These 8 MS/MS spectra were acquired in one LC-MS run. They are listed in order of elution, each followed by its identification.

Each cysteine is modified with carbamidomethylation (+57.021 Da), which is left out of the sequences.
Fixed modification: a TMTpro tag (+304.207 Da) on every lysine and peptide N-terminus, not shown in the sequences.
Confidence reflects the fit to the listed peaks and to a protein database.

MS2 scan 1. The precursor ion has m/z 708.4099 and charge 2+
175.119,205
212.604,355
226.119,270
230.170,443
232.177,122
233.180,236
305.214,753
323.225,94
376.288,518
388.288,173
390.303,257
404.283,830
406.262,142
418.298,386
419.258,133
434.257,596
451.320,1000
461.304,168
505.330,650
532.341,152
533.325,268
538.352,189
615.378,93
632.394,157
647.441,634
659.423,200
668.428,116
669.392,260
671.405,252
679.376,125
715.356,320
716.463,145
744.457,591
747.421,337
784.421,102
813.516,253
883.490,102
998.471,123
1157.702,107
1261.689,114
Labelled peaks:
cleaved tag: 305.214
a1: 406.262
b1: 434.257
y1: 451.320
a2: 505.330
b2: 533.325
y2: 538.352
b3: 632.394
y3: 669.392
b4: 747.421
y4: 784.421
y5: 883.490
Sequence: EVVDMSK, probability 99%
PTMs: only the fixed ones | Matched intensity: 38% | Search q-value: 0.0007

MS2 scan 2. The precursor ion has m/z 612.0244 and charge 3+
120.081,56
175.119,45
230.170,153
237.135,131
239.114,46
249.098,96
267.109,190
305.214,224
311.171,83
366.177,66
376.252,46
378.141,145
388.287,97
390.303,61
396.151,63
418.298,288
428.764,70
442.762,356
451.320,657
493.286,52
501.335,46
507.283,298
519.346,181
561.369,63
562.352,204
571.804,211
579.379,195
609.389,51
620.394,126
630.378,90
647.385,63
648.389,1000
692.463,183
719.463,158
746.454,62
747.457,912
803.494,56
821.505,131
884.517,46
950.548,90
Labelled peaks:
internal VH: 237.135
internal HE-CO: 239.114
internal HE-H2O: 249.098
internal HE: 267.109
cleaved tag: 305.214
internal EVH: 366.177
internal HEE-H2O: 378.141
a1: 390.303
internal HEE: 396.151
b1: 418.298
b5++: 442.762
y1: 451.320
b2-H2O: 501.335
b6++: 507.283
b2: 519.346
y2-H2O: 561.369
y2-NH3: 562.352
b7++: 571.804
y2: 579.379
a3: 620.394
b3-H2O: 630.378
b3: 648.389
y3: 692.463
a4: 719.463
b4: 747.457
y4-H2O: 803.494
y4: 821.505
b5: 884.517
y5: 950.548
Sequence: LTEVHEELQK, probability 99%
PTMs: only the fixed ones | Matched intensity: 89% | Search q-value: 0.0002

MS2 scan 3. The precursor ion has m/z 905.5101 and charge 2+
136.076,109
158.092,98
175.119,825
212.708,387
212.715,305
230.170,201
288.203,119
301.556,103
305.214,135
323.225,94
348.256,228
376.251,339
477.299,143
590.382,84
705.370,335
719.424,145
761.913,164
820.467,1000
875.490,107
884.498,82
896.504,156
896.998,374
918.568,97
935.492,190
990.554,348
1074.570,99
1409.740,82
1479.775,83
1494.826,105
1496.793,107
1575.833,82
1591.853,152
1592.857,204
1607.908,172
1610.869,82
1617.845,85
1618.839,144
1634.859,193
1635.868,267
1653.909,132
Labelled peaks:
Y immonium: 136.076
y1-NH3: 158.092
y1: 175.119
y2: 288.203
cleaved tag: 305.214
a1: 348.256
b1: 376.251
b2: 477.299
b3: 590.382
b10++: 705.370
b4: 719.424
b11++: 761.913
y7: 820.467
parent-H2O++: 896.504
parent-NH3++: 896.998
y8: 935.492
b6: 990.554
y9-NH3: 1074.570
b10: 1409.740
Sequence: ATIERDGYAQILR, probability 99%
PTMs: only the fixed ones | Matched intensity: 61% | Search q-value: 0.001 | Protein match: Aconitate hydratase, mitochondrial (Aco2, Q9ER34) | Protein's organism: Rattus norvegicus

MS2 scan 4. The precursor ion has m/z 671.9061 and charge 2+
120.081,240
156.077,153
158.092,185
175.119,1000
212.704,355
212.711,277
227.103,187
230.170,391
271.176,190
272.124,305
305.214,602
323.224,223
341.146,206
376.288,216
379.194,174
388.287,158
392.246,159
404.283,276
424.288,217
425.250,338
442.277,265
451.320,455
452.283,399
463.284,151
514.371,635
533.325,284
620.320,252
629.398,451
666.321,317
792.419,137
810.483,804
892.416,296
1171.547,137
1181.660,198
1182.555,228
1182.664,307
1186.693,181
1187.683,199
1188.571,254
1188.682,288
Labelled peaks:
y1-NH3: 158.092
y1: 175.119
y2-NH3: 271.176
cleaved tag: 305.214
a1: 376.288
b1: 404.283
y4-NH3: 425.250
y4: 442.277
b2: 533.325
y8: 810.483
Sequence: VEPSLAPGIR, probability 90%
PTMs: only the fixed ones | Matched intensity: 34% | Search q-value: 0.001

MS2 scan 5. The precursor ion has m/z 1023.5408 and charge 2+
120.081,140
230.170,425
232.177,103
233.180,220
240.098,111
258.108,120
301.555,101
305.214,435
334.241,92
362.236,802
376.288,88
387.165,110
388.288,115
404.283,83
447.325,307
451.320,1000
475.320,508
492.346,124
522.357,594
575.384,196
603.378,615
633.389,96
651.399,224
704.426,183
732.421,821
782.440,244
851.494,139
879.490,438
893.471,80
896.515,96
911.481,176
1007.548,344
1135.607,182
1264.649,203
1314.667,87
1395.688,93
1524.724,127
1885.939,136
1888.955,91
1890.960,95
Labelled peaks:
F immonium: 120.081
internal QE-H2O: 240.098
internal QE: 258.108
cleaved tag: 305.214
a1: 334.241
b1: 362.236
a2: 447.325
y1: 451.320
b2: 475.320
y2: 522.357
a3: 575.384
b3: 603.378
y3-H2O: 633.389
y3: 651.399
a4: 704.426
b4: 732.421
y4: 782.440
a5: 851.494
b5: 879.490
y5-H2O: 893.471
y5: 911.481
b6: 1007.548
b7: 1135.607
b8: 1264.649
y8: 1314.667
b9: 1395.688
b10: 1524.724
Sequence: GLQEFQQEMEAK, probability 99%
PTMs: only the fixed ones | Matched intensity: 82% | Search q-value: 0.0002 | Protein match: Phosphatidylinositol-3,4,5-trisphosphate-dependent Rac exchange factor 2 (Prex2, A0ABK0L6V7) | Protein's organism: Rattus norvegicus

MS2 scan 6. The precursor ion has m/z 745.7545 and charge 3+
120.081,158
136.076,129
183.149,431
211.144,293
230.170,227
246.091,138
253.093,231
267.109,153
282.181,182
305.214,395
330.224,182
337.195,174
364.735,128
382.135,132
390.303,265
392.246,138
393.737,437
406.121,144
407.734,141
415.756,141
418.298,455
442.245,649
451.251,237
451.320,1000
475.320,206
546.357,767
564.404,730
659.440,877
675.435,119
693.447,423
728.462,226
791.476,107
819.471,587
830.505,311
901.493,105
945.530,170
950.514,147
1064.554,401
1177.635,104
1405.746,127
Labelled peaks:
internal MN: 246.091
internal DH: 253.093
internal HE: 267.109
cleaved tag: 305.214
internal DHE: 382.135
a1: 390.303
internal CMN: 406.121
y4++: 415.756
b1: 418.298
y1: 451.320
b2: 475.320
b3: 546.357
y2: 564.404
b4: 659.440
y3-H2O: 675.435
y3: 693.447
a5: 791.476
b5: 819.471
y4: 830.505
y5: 945.530
b6: 950.514
b7: 1064.554
b8: 1177.635
b10: 1405.746
Sequence: IGALCMNIIDHELK, probability 99%
PTMs: only the fixed ones | Matched intensity: 68% | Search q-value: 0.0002

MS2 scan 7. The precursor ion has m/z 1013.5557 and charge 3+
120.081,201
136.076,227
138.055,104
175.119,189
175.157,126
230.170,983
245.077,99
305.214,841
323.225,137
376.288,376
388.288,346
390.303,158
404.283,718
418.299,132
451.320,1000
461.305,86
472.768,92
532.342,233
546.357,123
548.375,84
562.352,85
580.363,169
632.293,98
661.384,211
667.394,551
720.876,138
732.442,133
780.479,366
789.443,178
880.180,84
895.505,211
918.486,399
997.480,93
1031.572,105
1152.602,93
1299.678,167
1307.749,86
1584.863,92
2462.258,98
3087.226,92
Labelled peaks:
F immonium: 120.081
cleaved tag: 305.214
a1: 376.288
b1: 404.283
y1: 451.320
b2: 532.342
y2-H2O: 562.352
y2: 580.363
b3: 661.384
y3: 667.394
b7++: 732.442
y4: 780.479
b4: 789.443
y5: 895.505
b5: 918.486
b6: 1031.572
y7: 1152.602
y8: 1299.678
Sequence: VQEQELKFEFEQDLSEK, probability 99%
PTMs: only the fixed ones | Matched intensity: 62% | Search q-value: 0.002 | Protein match: MICOS complex subunit Mic60 (Immt, Q3KR86) | Protein's organism: Rattus norvegicus

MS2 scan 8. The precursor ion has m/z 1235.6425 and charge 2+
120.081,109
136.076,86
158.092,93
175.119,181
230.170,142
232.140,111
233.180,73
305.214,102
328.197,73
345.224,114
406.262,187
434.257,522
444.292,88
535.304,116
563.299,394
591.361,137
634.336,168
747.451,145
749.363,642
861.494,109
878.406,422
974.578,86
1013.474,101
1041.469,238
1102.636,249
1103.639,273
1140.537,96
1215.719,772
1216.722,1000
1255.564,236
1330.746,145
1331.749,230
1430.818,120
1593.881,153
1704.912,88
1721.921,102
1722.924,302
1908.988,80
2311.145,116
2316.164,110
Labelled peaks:
F immonium: 120.081
Y immonium: 136.076
y1-NH3: 158.092
y1: 175.119
y2: 232.140
cleaved tag: 305.214
y3-NH3: 328.197
y3: 345.224
a1: 406.262
b1: 434.257
y4: 444.292
a2: 535.304
b2: 563.299
y5: 591.361
b3: 634.336
y7: 747.451
b4: 749.363
y8: 861.494
b5: 878.406
y9: 974.578
a6: 1013.474
b6: 1041.469
y11: 1102.636
y11 iso1: 1103.639
b7: 1140.537
y12: 1215.719
y12 iso1: 1216.722
b8: 1255.564
y13: 1330.746
y13 iso1: 1331.749
y16: 1721.921
Sequence: EEADEYVDIGALNGVFVLGR, probability 99%
PTMs: only the fixed ones | Matched intensity: 86% | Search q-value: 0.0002 | Protein match: ATP-citrate synthase (Acly, P16638) | Protein's organism: Rattus norvegicus

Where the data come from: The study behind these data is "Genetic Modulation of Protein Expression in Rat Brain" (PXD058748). Taxonomy: Rattus norvegicus. Proteins were subjected to digestion with trypsin. Fragment spectra were generated by HCD and measured on Orbitrap Fusion.